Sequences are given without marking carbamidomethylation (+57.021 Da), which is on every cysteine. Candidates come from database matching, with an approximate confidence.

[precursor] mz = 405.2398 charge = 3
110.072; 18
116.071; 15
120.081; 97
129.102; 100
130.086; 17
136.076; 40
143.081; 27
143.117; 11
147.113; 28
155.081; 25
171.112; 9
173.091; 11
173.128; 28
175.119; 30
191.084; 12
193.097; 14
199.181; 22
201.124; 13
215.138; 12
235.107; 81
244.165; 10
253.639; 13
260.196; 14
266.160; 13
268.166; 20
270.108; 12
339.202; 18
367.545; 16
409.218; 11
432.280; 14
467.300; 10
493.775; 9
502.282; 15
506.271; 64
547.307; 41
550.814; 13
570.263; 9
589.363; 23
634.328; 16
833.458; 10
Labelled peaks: 175.119 = y1 | 409.218 = y3 | 506.271 = y4 | 253.639 = y4(2+) | 634.328 = y5 | 833.458 = y7 | 502.282 = y9(2+) | 550.814 = y10(2+) | 367.545 = y10(3+) | 268.166 = b3 | 493.775 = y9-NH3(2+) | 339.202 = internal PGLA | 467.300 = internal PGLAK | 120.081 = Imm-F
Suggested sequence: LPGLAKQPSFR, 99%
Calculated mass: 1212.6979 Da; Precursor mass error: -0.3 ppm; Intensity explained: 36%; Backbone bonds with an ion: 8 of 10

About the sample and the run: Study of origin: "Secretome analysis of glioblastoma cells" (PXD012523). The material is from Homo sapiens. Sample conditions: strain: LN308 glioblastoma cell line; material: conditioned medium (secretome); medium: serum-free DMEM; extract: ethanol-precipitated proteins, tryptic digest. The protease here was trypsin. Peptides were fragmented with HCD and the spectra were recorded on Q Exactive.